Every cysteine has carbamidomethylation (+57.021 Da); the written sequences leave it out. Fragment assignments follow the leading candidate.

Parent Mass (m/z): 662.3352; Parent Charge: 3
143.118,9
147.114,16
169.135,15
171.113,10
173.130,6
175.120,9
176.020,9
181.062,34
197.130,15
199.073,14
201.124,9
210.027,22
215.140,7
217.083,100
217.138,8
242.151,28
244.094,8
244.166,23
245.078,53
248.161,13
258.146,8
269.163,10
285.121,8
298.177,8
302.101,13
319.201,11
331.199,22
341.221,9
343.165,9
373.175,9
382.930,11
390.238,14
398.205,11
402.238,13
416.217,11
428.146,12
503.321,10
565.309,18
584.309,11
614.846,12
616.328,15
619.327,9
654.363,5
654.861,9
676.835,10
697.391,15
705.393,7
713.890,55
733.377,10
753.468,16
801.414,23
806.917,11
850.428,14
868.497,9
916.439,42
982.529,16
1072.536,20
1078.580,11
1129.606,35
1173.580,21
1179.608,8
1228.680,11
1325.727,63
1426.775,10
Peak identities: 147.114 -> y1; 248.161 -> y2; 319.201 -> y3; 390.238 -> y4; 503.321 -> y5; 753.468 -> y7; 868.497 -> y8; 982.529 -> y9; 1129.606 -> y10; 565.309 -> y10++; 1228.680 -> y11; 614.846 -> y11++; 1325.727 -> y12; 1426.775 -> y13; 713.890 -> y13++; 245.078 -> b2; 302.101 -> b3; 654.363 -> y12-H2O++; 654.861 -> y12-NH3++; 428.146 -> b5-H2O; 217.083 -> a2; 169.135 -> internal PV-CO; 173.130 -> internal SI-CO; 197.130 -> internal PV; 201.124 -> internal SI; 215.140 -> internal IT; 244.094 -> internal EGG; 258.146 -> internal GSI; 298.177 -> internal TPV
Possible identities:
- DEGGSITPVFNDHLLAATK (99%)
Modifications: none
Monoisotopic mass: 1983.9902 Da
Mass error: -3.2 ppm
Neutral mass: 1983.984 Da

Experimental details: Digested with trypsin. Mass spectrometer used: Q Exactive.